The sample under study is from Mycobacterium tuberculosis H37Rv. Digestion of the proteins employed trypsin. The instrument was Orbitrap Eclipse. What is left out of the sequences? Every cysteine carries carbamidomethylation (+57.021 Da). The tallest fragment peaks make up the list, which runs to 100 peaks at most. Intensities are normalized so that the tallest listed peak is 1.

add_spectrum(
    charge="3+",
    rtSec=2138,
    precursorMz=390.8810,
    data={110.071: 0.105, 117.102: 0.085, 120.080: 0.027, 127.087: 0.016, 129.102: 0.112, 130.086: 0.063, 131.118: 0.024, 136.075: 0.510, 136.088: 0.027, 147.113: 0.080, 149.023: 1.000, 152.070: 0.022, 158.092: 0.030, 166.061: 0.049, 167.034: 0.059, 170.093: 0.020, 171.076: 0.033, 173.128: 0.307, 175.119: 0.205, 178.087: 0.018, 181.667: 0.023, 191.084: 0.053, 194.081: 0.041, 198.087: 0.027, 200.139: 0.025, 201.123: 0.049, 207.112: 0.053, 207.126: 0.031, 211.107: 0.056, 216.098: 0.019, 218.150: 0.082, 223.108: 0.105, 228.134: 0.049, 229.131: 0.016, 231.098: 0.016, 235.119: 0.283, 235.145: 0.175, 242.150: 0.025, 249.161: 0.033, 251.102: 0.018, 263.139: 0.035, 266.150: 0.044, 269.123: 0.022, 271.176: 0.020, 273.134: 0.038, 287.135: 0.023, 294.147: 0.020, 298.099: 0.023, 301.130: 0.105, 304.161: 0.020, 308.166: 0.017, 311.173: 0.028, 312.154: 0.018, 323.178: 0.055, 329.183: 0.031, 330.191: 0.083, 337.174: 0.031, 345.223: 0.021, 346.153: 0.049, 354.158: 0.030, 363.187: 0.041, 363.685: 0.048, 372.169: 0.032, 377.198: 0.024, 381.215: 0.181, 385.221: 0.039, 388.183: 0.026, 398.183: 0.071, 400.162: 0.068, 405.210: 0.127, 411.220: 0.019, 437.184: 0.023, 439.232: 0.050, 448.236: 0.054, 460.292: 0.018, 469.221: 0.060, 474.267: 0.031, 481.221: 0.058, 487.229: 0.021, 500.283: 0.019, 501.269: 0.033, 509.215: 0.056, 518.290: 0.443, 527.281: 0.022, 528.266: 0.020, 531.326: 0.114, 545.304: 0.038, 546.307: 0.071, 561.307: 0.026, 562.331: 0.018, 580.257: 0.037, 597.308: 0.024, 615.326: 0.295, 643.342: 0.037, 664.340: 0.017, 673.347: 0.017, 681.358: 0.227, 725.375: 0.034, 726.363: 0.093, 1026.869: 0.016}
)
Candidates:
  VQSLQPHYAK | 0.98
Modified residues: none
Calculated monoisotopic mass: 1169.6193 Da
Precursor mass error: +1.6 ppm
Intensity explained: 28%
Backbone bonds with an ion: 5 of 9
Species: Mycobacterium tuberculosis
Fragment ions:
- immonium H, 110.071
- y1-H2O, 129.102
- y1-NH3, 130.086
- immonium Y, 136.075
- y1, 147.113
- a2, 200.139
- y2-NH3, 201.123
- b2-NH3, 211.107
- y2, 218.150
- b2, 228.134
- y5 2+, 308.166
- int(QSL-H2O), 311.173
- int(QSL), 329.183
- y6-NH3 2+, 363.685
- int(HYA), 372.169
- y3, 381.215
- int(PHY), 398.183
- b4-NH3, 411.220
- int(PHYA), 469.221
- y9-H2O 2+, 527.281
- y5, 615.326
- y6-NH3, 726.363